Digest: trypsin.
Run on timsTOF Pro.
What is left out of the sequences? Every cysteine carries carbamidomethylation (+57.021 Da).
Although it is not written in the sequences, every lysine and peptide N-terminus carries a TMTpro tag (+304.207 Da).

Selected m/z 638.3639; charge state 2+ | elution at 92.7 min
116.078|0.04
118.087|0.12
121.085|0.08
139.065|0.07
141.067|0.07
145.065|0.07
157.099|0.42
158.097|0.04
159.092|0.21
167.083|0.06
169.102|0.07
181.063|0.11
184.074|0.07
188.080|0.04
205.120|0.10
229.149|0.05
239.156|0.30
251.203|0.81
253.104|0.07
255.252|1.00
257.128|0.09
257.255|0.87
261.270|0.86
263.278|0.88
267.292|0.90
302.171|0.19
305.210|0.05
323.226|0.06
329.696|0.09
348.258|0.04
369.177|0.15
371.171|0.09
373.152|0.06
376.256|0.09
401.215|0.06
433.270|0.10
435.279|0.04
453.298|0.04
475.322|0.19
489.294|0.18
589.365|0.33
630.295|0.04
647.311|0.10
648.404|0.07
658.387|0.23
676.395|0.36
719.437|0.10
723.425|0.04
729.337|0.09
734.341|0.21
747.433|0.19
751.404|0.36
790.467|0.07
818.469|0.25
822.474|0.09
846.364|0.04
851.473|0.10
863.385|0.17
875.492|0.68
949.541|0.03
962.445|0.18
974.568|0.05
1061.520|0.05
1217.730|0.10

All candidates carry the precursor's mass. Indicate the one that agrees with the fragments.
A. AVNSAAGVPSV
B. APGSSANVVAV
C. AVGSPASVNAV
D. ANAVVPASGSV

Option A. A count of matched b and y ions gives 11 for A, 2 for B, 3 for C and 3 for D.

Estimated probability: 99%
Explained peaks: y1+ at 118.087 | y2+ at 205.120 | y3+ at 302.171 | b1+ at 376.256 | b2+ at 475.322 | b3+ at 589.365 | b4+ at 676.395 | b5+ at 747.433 | b6+ at 818.469 | b7+ at 875.492 | b8+ at 974.568 | b4-H2O+ at 658.387 | a1+ at 348.258 | a4+ at 648.404 | a5+ at 719.437